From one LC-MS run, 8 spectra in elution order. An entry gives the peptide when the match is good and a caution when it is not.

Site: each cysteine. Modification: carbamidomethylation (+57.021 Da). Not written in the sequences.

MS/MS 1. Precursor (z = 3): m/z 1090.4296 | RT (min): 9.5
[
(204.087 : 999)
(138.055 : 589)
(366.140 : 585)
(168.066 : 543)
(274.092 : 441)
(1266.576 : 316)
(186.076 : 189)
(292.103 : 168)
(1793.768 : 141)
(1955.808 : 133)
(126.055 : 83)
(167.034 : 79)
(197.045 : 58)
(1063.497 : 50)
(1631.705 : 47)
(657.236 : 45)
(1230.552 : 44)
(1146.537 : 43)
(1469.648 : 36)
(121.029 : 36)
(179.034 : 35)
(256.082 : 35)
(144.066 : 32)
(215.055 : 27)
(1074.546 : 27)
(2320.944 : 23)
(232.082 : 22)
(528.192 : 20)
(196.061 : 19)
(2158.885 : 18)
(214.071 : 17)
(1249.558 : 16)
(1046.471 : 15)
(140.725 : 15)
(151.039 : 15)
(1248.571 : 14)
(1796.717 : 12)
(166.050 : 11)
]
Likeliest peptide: no peptide assigned

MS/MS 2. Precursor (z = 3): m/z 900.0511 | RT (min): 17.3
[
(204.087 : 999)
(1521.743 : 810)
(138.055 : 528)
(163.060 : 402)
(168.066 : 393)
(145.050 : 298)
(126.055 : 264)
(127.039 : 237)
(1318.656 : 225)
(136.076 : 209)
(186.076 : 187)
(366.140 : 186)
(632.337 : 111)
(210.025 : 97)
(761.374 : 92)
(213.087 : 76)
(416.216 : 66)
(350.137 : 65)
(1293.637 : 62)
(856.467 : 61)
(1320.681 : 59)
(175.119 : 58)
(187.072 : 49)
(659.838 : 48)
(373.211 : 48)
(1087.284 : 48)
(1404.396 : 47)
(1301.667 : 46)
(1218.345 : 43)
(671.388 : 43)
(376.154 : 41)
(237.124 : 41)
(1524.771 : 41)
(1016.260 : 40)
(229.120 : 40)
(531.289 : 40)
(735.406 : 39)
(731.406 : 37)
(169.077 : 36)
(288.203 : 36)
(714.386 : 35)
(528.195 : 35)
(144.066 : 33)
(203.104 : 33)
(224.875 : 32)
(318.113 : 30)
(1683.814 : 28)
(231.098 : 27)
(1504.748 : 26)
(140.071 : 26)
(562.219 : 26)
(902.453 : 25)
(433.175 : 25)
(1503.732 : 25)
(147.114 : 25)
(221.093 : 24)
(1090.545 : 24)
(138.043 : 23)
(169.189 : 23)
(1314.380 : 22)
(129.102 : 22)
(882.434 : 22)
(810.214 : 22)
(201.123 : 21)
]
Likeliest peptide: IDSTGN[+1378.4757]VTNELR via the M+1 peak, probability 0.90
PTMs: an N-glycan of composition HexNAc2Hex6 on N6; Calculated mass: 2696.1281 Da; Species: Homo sapiens
Annotated peaks: 204.09 HexNAc; 1521.74 Y1; 138.06 HexNAc fragment; 168.07 HexNAc-2H2O; 1318.66 Y0; 186.08 HexNAc-H2O; 366.14 HexHexNAc; 632.34 y5; 761.37 Y1 2+; 175.12 y1; 659.84 Y0 2+; 229.12 b2; 531.29 y4; 731.41 y6; 288.20 y2; 714.39 y6-NH3; 528.20 Hex2HexNAc; 144.07 HexNAc fragment; 1090.55 y10; 201.12 a2

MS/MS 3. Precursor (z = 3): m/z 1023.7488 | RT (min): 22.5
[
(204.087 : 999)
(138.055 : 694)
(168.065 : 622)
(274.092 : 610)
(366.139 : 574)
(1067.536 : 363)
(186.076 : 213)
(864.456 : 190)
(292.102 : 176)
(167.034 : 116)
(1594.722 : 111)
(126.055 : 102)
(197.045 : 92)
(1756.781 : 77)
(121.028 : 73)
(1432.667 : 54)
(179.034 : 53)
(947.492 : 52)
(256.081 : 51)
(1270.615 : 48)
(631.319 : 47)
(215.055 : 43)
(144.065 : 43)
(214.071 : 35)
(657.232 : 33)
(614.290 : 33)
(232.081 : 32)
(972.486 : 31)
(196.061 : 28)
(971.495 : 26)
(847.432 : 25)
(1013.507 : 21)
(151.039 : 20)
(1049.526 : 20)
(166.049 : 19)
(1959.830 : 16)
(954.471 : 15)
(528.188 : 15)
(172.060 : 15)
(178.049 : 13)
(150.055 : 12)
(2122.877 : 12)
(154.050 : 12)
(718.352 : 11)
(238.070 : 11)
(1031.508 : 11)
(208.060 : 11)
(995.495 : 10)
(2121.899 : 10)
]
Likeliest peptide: GVNFN[+2204.7724]VSK, probability 0.90
PTMs: an N-glycan of composition HexNAc4Hex5NeuAc2 on N5; Calculated mass: 3068.2226 Da; Precursor mass error: +0.7 ppm; Species: Homo sapiens
Annotated peaks: 204.09 HexNAc; 138.06 HexNAc fragment; 168.07 HexNAc-2H2O; 274.09 NeuAc-H2O; 366.14 HexHexNAc; 1067.54 Y1; 186.08 HexNAc-H2O; 864.46 Y0; 292.10 NeuAc; 1594.72 Y4; 1756.78 Y5; 1432.67 Y3; 1270.62 Y2; 631.32 b6; 144.07 HexNAc fragment; 657.23 HexHexNAcNeuAc; 614.29 b6-NH3; 528.19 Hex2HexNAc; 718.35 b7

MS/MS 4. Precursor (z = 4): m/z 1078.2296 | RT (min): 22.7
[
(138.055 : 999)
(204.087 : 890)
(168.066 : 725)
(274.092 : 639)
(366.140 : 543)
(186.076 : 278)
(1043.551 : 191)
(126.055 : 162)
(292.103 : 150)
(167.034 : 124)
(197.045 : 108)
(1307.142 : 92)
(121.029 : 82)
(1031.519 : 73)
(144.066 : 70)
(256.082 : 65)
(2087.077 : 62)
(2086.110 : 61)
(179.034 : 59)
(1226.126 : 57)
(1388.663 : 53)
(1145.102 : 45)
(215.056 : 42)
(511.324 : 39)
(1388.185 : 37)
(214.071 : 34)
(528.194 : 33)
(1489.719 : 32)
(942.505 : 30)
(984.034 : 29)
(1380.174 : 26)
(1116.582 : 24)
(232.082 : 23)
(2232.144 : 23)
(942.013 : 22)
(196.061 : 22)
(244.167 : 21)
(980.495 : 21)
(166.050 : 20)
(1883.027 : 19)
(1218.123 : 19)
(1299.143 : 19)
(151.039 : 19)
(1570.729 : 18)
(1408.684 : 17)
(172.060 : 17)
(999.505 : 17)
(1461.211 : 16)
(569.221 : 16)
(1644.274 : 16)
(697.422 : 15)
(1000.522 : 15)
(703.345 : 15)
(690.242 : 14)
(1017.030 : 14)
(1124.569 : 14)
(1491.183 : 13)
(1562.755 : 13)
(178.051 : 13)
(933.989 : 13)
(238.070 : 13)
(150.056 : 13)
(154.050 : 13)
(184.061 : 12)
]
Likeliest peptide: none found

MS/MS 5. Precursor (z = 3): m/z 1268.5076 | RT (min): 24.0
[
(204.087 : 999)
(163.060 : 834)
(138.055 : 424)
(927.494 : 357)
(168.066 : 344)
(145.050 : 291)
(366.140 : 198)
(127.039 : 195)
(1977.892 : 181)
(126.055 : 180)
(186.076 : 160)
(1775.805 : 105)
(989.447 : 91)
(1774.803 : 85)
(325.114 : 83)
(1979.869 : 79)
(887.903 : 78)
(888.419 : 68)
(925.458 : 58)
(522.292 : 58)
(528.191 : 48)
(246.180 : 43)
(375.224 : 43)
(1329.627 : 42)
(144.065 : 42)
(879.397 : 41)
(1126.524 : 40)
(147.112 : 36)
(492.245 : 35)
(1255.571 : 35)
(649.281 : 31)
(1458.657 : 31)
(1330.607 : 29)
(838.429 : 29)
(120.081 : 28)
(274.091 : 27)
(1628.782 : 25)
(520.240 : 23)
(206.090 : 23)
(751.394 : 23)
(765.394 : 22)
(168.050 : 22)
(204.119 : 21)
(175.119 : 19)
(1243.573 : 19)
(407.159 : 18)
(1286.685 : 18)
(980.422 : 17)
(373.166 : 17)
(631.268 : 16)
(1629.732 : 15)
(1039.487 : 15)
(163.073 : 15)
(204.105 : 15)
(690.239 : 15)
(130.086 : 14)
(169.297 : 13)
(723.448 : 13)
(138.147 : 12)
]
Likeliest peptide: FSDGLESN[+2026.6870]SSTQFEVK via the M+2 peak, probability 0.90
PTMs: an N-glycan of composition HexNAc2Hex10 on N8; Calculated mass: 3800.4927 Da
Annotated peaks: 204.09 HexNAc; 138.06 HexNAc fragment; 168.07 HexNAc-2H2O; 366.14 HexHexNAc; 1977.89 Y1; 186.08 HexNAc-H2O; 1775.81 Y0 iso1; 989.45 Y1 2+; 1774.80 Y0; 887.90 Y0 2+; 925.46 y8; 522.29 y4; 528.19 Hex2HexNAc; 246.18 y2; 375.22 y3; 144.07 HexNAc fragment; 1126.52 y10; 147.11 y1; 492.25 a5; 1255.57 y11; 649.28 b6; 838.43 y7; 120.08 imm(F); 520.24 b5; 751.39 y6; 407.16 b4; 631.27 b6-H2O; 1039.49 y9; 130.09 y1-NH3

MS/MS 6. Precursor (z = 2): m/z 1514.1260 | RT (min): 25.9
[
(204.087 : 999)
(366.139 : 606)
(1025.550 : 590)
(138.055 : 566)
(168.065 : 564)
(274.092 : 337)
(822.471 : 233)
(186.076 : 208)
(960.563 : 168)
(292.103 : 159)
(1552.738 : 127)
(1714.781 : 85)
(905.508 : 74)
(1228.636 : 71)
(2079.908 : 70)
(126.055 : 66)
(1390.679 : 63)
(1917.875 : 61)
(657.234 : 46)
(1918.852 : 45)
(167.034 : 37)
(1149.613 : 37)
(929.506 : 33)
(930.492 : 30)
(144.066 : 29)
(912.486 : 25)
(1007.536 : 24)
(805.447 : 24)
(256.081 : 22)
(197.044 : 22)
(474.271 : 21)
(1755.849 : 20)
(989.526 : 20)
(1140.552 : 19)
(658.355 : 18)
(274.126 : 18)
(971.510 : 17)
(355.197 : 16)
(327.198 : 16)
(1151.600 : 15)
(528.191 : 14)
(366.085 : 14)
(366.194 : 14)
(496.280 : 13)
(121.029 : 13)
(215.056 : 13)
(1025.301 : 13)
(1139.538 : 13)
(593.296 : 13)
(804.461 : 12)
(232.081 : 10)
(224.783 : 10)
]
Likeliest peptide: VLN[+2204.7724]FTTK, probability 0.90
PTMs: an N-glycan of composition HexNAc4Hex5NeuAc2 on N3; Calculated mass: 3026.2371 Da; Precursor mass error: +0.1 ppm; Species: Homo sapiens
Annotated peaks: 204.09 HexNAc; 366.14 HexHexNAc; 1025.55 Y1; 138.06 HexNAc fragment; 168.07 HexNAc-2H2O; 274.09 NeuAc-H2O; 822.47 Y0; 186.08 HexNAc-H2O; 292.10 NeuAc; 1552.74 Y4; 1714.78 Y5; 1228.64 Y2; 1390.68 Y3; 657.23 HexHexNAcNeuAc; 144.07 HexNAc fragment; 474.27 b4; 658.36 b6-H2O; 327.20 b3; 528.19 Hex2HexNAc; 496.28 y4; 593.30 y5-NH3

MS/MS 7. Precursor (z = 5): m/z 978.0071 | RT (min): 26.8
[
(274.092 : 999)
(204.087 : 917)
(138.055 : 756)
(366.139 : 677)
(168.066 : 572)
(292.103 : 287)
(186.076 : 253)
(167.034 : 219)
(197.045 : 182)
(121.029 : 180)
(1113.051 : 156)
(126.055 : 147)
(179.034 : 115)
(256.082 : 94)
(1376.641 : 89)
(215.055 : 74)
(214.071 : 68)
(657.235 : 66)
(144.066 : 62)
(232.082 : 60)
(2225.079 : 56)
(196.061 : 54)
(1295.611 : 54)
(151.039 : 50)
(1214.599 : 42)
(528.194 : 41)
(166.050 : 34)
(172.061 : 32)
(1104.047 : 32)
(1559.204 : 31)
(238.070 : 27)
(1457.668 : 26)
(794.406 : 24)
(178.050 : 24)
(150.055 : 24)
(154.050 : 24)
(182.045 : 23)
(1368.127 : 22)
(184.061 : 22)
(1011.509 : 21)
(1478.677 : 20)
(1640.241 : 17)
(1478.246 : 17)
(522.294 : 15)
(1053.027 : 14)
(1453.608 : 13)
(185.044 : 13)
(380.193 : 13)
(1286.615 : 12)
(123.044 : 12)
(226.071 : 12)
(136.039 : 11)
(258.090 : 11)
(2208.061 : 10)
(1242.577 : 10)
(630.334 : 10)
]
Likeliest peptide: ELHHLQEQNVSNAFLDK plus an N-glycan near 2864 Da; its composition is open, probability 0.90
Annotated peaks: 204.09 HexNAc; 138.06 HexNAc fragment; 366.14 HexHexNAc; 168.07 HexNAc-2H2O; 186.08 HexNAc-H2O; 1113.05 Y1 2+; 1376.64 Y4 2+; 144.07 HexNAc fragment; 2225.08 Y1; 1295.61 Y3 2+; 1214.60 Y2 2+; 528.19 Hex2HexNAc; 1457.67 Y5 2+; 794.41 y7; 1011.51 Y0 2+; 522.29 y4; 380.19 b3; 630.33 b5

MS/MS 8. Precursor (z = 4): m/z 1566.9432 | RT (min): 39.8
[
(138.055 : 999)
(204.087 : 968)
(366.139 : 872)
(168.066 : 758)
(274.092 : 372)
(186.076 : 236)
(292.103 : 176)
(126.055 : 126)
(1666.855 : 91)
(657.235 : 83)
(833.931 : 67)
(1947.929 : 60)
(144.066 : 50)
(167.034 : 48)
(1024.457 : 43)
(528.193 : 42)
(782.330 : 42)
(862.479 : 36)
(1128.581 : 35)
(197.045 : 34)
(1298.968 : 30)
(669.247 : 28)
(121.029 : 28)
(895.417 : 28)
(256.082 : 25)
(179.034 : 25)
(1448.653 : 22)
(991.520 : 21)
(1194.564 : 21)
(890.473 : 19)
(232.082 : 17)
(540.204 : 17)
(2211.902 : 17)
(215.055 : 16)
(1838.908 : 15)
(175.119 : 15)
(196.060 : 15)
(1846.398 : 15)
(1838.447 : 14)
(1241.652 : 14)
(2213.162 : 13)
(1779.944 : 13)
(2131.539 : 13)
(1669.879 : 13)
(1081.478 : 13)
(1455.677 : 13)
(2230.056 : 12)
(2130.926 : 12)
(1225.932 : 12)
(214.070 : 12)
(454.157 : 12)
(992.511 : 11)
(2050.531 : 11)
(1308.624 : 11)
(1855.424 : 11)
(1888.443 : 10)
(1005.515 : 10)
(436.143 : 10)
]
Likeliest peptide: not identified

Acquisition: The sample was obtained from Homo sapiens. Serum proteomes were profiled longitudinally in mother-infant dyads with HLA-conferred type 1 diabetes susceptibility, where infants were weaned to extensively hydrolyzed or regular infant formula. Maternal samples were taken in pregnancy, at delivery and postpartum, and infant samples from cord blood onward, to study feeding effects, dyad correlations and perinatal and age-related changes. The sample: material: serum; clinical group: HLA-conferred type 1 diabetes risk; time: time of delivery. For digestion, trypsin was used. The instrument in this experiment was Q Exactive HF; ions were fragmented by HCD.